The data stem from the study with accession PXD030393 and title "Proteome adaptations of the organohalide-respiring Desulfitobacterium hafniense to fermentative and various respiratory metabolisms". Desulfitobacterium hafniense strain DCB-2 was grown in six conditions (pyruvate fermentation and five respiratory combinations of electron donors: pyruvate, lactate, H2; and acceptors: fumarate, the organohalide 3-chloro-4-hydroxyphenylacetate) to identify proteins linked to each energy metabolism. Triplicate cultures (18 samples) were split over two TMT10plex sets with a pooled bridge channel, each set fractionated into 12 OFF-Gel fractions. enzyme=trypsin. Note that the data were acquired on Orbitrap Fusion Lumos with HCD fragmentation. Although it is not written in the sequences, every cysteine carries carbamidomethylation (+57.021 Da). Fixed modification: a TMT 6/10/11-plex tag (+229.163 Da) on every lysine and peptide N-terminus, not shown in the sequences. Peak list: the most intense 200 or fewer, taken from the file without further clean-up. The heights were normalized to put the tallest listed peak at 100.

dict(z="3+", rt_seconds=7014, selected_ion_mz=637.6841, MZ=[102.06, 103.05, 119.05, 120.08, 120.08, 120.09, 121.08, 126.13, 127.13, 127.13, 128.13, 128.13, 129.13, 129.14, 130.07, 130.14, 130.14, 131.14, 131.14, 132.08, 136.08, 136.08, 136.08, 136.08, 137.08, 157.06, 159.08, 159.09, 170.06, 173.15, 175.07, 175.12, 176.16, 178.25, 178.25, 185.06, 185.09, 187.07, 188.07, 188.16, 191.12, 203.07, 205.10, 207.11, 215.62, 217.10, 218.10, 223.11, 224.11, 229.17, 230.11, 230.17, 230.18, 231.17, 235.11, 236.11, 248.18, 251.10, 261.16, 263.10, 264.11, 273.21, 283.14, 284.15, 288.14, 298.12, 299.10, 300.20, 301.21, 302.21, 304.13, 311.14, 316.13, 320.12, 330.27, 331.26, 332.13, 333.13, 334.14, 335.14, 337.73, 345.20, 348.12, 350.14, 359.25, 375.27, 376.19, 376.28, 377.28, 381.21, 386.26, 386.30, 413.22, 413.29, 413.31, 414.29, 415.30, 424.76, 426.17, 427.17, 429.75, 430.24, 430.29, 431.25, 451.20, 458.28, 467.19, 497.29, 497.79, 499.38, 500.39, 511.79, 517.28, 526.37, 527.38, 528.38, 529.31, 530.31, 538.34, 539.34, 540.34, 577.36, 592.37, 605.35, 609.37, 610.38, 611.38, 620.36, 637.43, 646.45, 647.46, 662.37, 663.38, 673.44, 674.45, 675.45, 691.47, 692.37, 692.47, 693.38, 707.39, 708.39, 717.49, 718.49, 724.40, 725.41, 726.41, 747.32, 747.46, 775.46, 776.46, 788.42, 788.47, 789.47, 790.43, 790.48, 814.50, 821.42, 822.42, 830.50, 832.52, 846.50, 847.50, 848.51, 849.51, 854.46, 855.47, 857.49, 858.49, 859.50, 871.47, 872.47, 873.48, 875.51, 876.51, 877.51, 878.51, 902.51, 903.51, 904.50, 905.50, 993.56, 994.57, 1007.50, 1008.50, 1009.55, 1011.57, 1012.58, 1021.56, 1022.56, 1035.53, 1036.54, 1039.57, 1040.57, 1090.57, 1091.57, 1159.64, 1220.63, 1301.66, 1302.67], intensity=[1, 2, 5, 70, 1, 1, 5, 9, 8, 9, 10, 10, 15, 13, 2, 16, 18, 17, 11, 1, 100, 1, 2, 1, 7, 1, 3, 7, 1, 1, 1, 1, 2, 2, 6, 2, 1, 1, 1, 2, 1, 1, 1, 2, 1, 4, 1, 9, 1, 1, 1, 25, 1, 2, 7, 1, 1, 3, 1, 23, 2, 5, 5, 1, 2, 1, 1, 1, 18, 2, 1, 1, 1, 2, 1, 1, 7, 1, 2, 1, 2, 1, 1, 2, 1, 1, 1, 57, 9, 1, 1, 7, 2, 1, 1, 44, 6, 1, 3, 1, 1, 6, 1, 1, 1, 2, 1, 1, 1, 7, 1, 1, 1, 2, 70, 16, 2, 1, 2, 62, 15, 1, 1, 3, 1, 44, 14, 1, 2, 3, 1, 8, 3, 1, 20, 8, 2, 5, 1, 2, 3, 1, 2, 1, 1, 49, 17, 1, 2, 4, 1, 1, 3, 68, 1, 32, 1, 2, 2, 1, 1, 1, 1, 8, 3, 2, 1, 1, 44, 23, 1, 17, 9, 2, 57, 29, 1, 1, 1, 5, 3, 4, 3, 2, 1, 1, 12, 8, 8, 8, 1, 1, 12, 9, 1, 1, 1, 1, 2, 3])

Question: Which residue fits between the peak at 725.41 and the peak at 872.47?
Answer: Gap of 147.06 observed, consistent with residue mass 147.07 for phenylalanine (F).

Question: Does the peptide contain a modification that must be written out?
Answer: No, nothing to report.

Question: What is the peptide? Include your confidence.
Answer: ALIFDSYFDAYK 99%

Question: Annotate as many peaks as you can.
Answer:
| m/z | ion |
|---|---|
| 136.08 | imm(Y) |
| 527.38 | b3 |
| 120.08 | imm(F) |
| 789.47 | b5 |
| 539.34 | y2 |
| 376.28 | y1 |
| 876.51 | b6 |
| 725.41 | y4 |
| 414.29 | b2 |
| 858.49 | b6-H2O |
| 610.38 | y3 |
| 790.48 | b5 M+1 |
| 877.51 | b6 M+1 |
| 230.17 | intact tag |
| 859.50 | b6-H2O M+1 |
| 263.10 | FD internal |
| 674.45 | b4 |
| 301.21 | b1 |
| 130.14 | reporter ion |
| 131.14 | reporter ion |
| 726.41 | y4 M+1 |
| 872.47 | y5 |
| 130.14 | reporter ion |
| 528.38 | b3 M+1 |
| 540.34 | y2 M+1 |
| 129.13 | reporter ion |
| 611.38 | y3 M+1 |
| 129.14 | reporter ion |
| 1039.57 | b7 |
| 1011.57 | a7 |
| 131.14 | reporter ion |
| 128.13 | reporter ion |
| 128.13 | reporter ion |
| 126.13 | reporter ion |
| 1040.57 | b7 M+1 |
| 873.48 | y5 M+1 |
| 377.28 | y1 M+1 |
| 127.13 | reporter ion |
| 223.11 | SY-CO internal |
| 127.13 | reporter ion |
| 848.51 | a6 |
| 1021.56 | b7-H2O |
| 675.45 | b4 M+1 |
| 1012.58 | a7 M+1 |
| 1022.56 | b7-H2O M+1 |
| 332.13 | FDS-H2O internal |
| 235.11 | AY internal |
| 499.38 | a3 |
| 386.30 | a2 |
| 415.30 | b2 M+1 |
| 273.21 | a1 |
| 283.14 | YF-CO internal |
| 121.08 | imm(F) M+1 |
| 849.51 | a6 M+1 |
| 159.08 | DA-CO internal |
| 426.17 | YFD internal |
| 707.39 | y4-H2O |
| 646.45 | a4 |
| 251.10 | SY internal |
| 185.06 | DS-H2O internal |
| 264.11 | FD internal M+1 |
| 334.14 | FDA internal |
| 207.11 | AY-CO internal |
| 350.14 | FDS internal |
| 1301.66 | b9 |
| 854.46 | y5-H2O |
| 302.21 | b1 M+1 |
| 231.17 | intact tag M+1 |
| 311.14 | YF internal |
| 500.39 | a3 M+1 |
| 187.07 | DA internal |
| 376.19 | IFD internal |
| 647.46 | a4 M+1 |
| 1035.53 | y6 |
| 855.47 | y5-H2O M+1 |
| 708.39 | y4-H2O M+1 |
| 333.13 | FDS-H2O internal M+1 |
| 359.25 | y1-NH3 |
| 427.17 | YFD internal M+1 |
| 175.07 | DS-CO internal |
| 203.07 | DS internal |
| 1036.54 | y6 M+1 |
| 224.11 | SY-CO internal M+1 |
| 878.51 | b6 M+2 |
| 284.15 | YF-CO internal M+1 |
| 592.37 | y3-H2O |
| 236.11 | AY internal M+1 |
| 261.16 | IF internal |
| 335.14 | FDA internal M+1 |

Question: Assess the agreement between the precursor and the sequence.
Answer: Taking 637.6817 as the calculated m/z, the error equals +3.8 ppm.

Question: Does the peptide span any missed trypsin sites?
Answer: None were missed.

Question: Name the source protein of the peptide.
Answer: Elongation factor 4 (lepA, B8FUP2), residues 197 to 208.

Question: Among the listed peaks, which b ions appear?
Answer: b1, b2, b3, b4, b5, b6, b7 and b9.